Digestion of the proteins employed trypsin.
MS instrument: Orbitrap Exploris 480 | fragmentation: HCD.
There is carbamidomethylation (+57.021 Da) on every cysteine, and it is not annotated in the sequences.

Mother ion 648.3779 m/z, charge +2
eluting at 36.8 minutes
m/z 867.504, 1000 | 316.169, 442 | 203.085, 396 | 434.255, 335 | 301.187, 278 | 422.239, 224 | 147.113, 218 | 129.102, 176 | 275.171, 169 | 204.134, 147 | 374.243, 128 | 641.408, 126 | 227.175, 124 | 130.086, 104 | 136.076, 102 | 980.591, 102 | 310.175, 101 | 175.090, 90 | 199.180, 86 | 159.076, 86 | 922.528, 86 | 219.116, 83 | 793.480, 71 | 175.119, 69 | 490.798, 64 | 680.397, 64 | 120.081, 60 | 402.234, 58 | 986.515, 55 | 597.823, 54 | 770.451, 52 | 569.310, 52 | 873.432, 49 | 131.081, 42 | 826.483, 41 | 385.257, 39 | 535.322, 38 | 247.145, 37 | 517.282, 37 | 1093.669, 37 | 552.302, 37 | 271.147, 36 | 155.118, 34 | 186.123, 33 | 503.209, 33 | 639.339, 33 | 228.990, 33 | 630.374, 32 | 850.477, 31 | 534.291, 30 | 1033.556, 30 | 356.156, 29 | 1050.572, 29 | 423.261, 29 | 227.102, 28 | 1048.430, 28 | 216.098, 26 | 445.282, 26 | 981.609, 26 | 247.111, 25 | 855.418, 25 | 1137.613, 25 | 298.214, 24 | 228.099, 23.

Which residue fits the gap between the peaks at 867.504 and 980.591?
The gap comes to 113.087. The residue that fits is leucine or isoleucine (L/I), residue mass 113.084.

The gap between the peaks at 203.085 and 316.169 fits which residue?
They sit 113.084 apart, and that matches leucine or isoleucine (L/I) (residue mass 113.084).

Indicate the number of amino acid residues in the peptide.
Peptide length = 12 residues.

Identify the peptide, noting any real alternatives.
MALLPEGAKPIR, confident, 99%

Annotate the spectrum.
175.090  a2
175.119  y1
199.180  int. LL-CO
203.085  b2
227.102  int. PE
227.175  int. LL
298.214  int. ALL
316.169  b3
385.257  y3
434.255  y8++
490.798  y9++
641.408  y6
770.451  y7
850.477  y8-NH3
867.504  y8
980.591  y9
1093.669  y10

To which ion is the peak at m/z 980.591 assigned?
The peak at m/z 980.591 comes from y9, that is, the last 9 residues (LPEGAKPIR), charge 1+.